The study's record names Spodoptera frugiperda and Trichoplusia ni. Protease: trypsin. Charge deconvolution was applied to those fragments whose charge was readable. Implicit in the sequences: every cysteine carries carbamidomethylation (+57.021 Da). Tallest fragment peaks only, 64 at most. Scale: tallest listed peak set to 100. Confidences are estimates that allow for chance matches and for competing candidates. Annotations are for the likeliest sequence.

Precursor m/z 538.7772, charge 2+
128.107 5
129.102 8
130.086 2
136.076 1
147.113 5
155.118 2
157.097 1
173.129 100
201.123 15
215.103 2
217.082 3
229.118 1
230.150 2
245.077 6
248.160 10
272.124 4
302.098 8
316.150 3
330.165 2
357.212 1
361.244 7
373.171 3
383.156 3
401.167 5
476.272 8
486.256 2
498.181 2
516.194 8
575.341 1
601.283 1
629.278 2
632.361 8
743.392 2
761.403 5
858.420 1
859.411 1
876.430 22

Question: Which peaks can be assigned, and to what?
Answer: y1+ = 147.113, y2+ = 248.160, y3+ = 361.244, y4+ = 476.272, y5+ = 575.341, y6+ = 632.361, y7+ = 761.403, y8+ = 876.430, b2+ = 201.123, b3+ = 316.150, b6+ = 601.283, y1-H2O+ = 129.102, y1-NH3+ = 130.086, y2-H2O+ = 230.150, y7-H2O+ = 743.392, y8-H2O+ = 858.420, y8-NH3+ = 859.411, a2+ = 173.129, GV internal = 157.097, VD internal = 215.103, DE-CO internal = 217.082, DI internal = 229.118, DE internal = 245.077, GVD internal = 272.124, DEG internal = 302.098, DIT internal = 330.165, VDEG internal = 401.167

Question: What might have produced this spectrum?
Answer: TVDEGVDITK [very high, 99%]

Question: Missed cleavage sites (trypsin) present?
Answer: No, none.

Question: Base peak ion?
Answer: The ion observed at m/z 173.129 is a2+. It represents the first 2 residues (TV), charge 1+, minus CO.

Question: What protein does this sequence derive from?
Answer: peptidylprolyl isomerase (LOC118269798, A0A2H1W3B0, Spodoptera frugiperda), residues 2 to 11.

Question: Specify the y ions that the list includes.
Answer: y1, y2, y3, y4, y5, y6, y7 and y8.